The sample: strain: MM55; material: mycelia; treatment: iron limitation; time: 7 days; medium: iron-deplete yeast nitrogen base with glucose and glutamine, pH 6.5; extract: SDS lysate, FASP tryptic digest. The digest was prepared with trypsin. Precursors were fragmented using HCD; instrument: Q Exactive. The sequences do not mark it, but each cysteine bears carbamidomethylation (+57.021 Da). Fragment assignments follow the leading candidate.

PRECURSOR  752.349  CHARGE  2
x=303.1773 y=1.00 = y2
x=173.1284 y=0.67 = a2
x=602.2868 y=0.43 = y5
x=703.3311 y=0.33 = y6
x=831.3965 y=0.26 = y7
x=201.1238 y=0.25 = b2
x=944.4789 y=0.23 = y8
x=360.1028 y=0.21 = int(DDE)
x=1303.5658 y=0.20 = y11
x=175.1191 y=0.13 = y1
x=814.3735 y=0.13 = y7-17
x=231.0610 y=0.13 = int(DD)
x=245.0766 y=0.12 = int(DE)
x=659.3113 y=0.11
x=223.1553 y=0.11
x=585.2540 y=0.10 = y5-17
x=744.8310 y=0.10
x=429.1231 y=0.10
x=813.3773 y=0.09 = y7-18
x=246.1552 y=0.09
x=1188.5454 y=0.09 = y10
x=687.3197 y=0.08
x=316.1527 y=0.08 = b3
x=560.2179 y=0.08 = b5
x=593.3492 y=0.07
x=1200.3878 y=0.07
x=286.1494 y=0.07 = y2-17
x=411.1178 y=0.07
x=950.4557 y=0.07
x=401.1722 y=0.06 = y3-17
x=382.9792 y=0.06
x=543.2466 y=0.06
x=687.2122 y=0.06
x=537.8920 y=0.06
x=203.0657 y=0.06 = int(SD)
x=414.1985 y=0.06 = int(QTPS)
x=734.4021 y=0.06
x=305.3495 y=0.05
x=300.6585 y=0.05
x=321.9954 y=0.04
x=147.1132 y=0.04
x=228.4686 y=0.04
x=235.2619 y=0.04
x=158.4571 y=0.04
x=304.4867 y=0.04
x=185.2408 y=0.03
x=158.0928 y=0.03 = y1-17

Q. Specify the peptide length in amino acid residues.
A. Residues: 13.

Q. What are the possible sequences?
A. SIDDELQTPSDQR
Confidence: 99%
Other contenders: nothing close

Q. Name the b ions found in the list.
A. b2, b3 and b5.